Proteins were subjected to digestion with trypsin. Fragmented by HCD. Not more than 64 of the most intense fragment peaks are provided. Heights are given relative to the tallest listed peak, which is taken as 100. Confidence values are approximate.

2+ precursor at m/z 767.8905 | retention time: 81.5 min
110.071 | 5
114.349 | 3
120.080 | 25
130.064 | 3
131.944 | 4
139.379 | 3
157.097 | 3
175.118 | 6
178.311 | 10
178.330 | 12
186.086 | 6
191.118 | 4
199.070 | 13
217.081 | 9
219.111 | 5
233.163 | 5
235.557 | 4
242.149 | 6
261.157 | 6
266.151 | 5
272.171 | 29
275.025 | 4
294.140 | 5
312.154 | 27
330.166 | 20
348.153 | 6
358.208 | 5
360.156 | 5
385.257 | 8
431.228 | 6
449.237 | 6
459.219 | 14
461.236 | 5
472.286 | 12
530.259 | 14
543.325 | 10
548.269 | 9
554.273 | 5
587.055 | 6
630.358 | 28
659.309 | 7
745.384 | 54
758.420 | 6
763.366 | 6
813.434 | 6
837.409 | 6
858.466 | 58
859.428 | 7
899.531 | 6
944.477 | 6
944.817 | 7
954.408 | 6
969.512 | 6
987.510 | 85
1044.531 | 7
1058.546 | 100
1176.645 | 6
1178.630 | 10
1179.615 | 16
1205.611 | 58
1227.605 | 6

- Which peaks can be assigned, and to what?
  175.118 y1 +R | 272.171 y2 +P | 385.257 y3 +L | 472.286 y4 +S | 543.325 y5 +A | 630.358 y6 +S | 745.384 y7 +D | 858.466 y8 +L | 987.510 y9 +E | 1058.546 y10 +A | 1205.611 y11 +F | 217.081 b2 +ES | 330.166 b3 +L | 548.269 b5 +FA | 199.070 b2-H2O | 312.154 b3-H2O | 459.219 b4-H2O | 530.259 b5-H2O | 659.309 b6-H2O | 191.118 internal FA-CO | 219.111 internal FA | 233.163 internal LF-CO | 261.157 internal LF | 348.153 internal FAE | 461.236 internal LFAE | 120.080 Imm-F

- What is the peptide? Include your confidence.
  ESLFAELDSASLPR (almost certain, 99%)

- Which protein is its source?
  Nonribosomal peptide synthetase 4 (FGENESH: predicted gene_4.84, A0A0K3CCY9, Rhodotorula toruloides), residues 956 to 969.

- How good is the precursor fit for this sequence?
  The theoretical value, m/z 767.8910, yields a relative error of -0.7 ppm.